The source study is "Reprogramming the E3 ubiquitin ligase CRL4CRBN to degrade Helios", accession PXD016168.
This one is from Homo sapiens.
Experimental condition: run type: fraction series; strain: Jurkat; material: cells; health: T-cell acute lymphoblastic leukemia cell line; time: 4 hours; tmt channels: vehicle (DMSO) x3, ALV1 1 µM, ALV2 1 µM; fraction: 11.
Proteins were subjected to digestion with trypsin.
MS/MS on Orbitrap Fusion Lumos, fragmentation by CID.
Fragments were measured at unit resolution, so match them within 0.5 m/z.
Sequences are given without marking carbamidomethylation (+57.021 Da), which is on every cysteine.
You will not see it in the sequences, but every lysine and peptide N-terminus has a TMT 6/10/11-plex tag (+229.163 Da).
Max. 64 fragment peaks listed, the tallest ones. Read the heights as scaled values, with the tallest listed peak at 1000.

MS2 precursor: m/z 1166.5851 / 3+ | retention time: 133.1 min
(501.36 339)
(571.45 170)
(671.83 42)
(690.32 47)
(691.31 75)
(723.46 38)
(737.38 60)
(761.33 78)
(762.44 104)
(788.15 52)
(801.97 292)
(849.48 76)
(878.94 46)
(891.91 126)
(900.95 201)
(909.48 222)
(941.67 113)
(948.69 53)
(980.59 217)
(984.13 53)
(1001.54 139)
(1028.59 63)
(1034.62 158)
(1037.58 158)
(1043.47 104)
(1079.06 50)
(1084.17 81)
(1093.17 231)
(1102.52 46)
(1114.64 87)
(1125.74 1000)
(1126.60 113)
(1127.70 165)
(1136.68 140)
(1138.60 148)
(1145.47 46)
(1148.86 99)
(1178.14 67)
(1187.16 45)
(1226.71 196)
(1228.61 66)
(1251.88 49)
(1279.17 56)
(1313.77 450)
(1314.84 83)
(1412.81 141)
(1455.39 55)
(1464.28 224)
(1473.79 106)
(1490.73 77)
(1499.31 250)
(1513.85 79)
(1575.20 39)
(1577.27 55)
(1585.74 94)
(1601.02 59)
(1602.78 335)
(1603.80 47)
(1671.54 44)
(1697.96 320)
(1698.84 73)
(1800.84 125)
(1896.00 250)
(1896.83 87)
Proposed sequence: RDPSSNDINGGMEPTPSTVSTPSPSADLLGLR
Chance of being right: 0.99
Modified residues: only the fixed ones
Formula: C143[13C]4H242N41[15N]O54S
Matched intensity: 80%
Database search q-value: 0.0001
Protein: AP-2 complex subunit alpha-1 (AP2A1, O95782)
Residues the ladder does not order: R1-D2, P3-D7, P14-T15, P24-D27, G30-R32
Peak annotations:
571.45  y5
941.67  y9
1028.59  y10
1125.74  y11
1226.71  y12
1313.77  y13
1412.81  y14
1513.85  y15
1601.02  y16
1697.96  y17
849.48  y17++
1896.00  y19
948.69  y19++
1499.31  y30++
501.36  b2
1001.54  b7
1114.64  b8
1228.61  b9
671.83  b11++
1473.79  b12
737.38  b12++
1602.78  b13
801.97  b13++
1800.84  b15
900.95  b15++
1043.47  b18++
1093.17  b19++
1136.68  b20++
1187.16  b21++
1279.17  b23++
1464.28  b27++
1577.27  b29++
1585.74  b13-NH3
984.13  b17-H2O++
1034.62  b18-H2O++
1084.17  b19-H2O++
1127.70  b20-H2O++
1178.14  b21-H2O++
1455.39  b27-H2O++
1126.60  y11 iso1
1314.84  y13 iso1
1603.80  b13 iso1
1698.84  y17 iso1
1896.83  y19 iso1